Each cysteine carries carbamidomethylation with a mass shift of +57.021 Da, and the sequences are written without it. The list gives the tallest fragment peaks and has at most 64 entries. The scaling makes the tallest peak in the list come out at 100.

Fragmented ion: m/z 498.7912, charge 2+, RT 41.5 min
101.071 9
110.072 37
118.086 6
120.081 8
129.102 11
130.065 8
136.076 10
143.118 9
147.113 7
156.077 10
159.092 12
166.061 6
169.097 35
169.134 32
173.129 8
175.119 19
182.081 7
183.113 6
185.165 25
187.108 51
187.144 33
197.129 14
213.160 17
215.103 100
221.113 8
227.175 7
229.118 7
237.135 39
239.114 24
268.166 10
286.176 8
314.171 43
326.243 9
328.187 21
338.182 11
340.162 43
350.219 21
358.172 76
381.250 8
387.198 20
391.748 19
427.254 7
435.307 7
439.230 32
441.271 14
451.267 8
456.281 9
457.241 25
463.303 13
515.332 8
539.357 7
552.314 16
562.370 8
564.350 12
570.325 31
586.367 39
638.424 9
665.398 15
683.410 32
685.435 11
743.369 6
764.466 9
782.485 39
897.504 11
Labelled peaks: 221.113 [y2], 358.172 [y3], 457.241 [y4], 570.325 [y5], 683.410 [y6], 782.485 [y7], 897.504 [y8], 215.103 [b2], 314.171 [b3], 427.254 [b4], 340.162 [y3-H2O], 439.230 [y4-H2O], 552.314 [y5-H2O], 665.398 [y6-H2O], 764.466 [y7-H2O], 187.108 [a2], 286.176 [a3], 185.165 [internal VL-CO], 213.160 [internal VL], 227.175 [internal LI], 237.135 [internal VH], 239.114 [internal HT], 326.243 [internal VLI], 328.187 [internal DVL], 338.182 [internal VHT], 350.219 [internal IVH], 441.271 [internal DVLI], 451.267 [internal IVHT], 463.303 [internal LIVH], 110.072 [immonium H]
What it could be: {"VDVLIVHTT": "confident, 99%"}
Chemical formula: C45H77N11O14 | Explained intensity: 65% | Cleavages seen: 7 of 8 | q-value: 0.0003 | From protein: Universal stress protein Rv1636 (Rv1636, P9WFC9) | Residues: 138-146 | Species: Mycobacterium tuberculosis
Further peaks fit a co-eluting peptide: KPTVLVIDQIPDR [z=3] - 175.119 [y1], 387.198 [y3], 539.357 [b5], 638.424 [b6], 743.369 [y6]

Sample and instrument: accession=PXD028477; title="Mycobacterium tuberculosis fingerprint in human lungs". Species listed for the study: Homo sapiens and Mycobacterium tuberculosis H37Rv. Protein cleavage by trypsin. Analysis was carried out on Q Exactive HF-X.